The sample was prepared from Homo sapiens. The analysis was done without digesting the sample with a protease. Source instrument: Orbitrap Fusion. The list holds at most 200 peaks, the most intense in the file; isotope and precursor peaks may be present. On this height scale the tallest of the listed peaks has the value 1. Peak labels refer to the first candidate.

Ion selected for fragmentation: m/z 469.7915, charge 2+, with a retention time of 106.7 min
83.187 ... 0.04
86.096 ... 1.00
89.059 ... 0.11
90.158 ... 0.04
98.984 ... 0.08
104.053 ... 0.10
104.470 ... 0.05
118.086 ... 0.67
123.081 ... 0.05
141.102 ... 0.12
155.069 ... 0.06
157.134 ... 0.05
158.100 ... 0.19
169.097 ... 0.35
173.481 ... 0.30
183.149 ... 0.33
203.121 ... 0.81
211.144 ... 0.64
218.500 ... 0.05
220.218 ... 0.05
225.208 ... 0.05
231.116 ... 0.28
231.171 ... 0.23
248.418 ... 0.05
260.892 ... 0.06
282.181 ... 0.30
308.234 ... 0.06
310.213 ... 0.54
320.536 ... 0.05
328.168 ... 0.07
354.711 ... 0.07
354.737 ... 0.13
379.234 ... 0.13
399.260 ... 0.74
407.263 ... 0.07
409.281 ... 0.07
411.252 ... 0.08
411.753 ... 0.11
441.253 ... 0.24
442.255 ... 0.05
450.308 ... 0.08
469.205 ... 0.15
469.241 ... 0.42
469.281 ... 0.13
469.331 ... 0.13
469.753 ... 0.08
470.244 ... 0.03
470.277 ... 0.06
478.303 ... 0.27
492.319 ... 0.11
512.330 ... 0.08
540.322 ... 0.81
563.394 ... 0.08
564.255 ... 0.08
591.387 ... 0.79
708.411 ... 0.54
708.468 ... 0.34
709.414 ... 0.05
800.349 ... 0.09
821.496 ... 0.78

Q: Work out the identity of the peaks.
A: 118.086 y1, 231.171 y2, 399.260 y4, 708.468 y7, 231.116 b2, 328.168 b3, 441.253 b4, 540.322 b5, 708.411 b7, 821.496 b8, 203.121 a2, 512.330 a5, 141.102 internal PA-CO, 169.097 internal PA, 183.149 internal PL-CO, 211.144 internal PL, 282.181 internal PAL, 310.213 internal VPL, 407.263 internal PLVP, 409.281 internal VPLV, 478.303 internal PLVPA, 591.387 internal PLVPAL, 86.096 L/I immonium, 104.053 M immonium, 442.255 b4 M+1, 709.414 b7 M+1

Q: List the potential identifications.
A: MVPLVPALV
ID confidence: confident, 99%

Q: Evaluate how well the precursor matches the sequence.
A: Theoretical m/z 469.7908; mass error +1.5 ppm.

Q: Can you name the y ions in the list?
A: y1, y2, y4 and y7.

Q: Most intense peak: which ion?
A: m/z 86.096 is labelled L/I immonium, which refers to the immonium ion of leucine or isoleucine.

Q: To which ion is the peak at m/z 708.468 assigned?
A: You are looking at y7 at m/z 708.468, which corresponds to the last 7 residues (PLVPALV), charge 1+.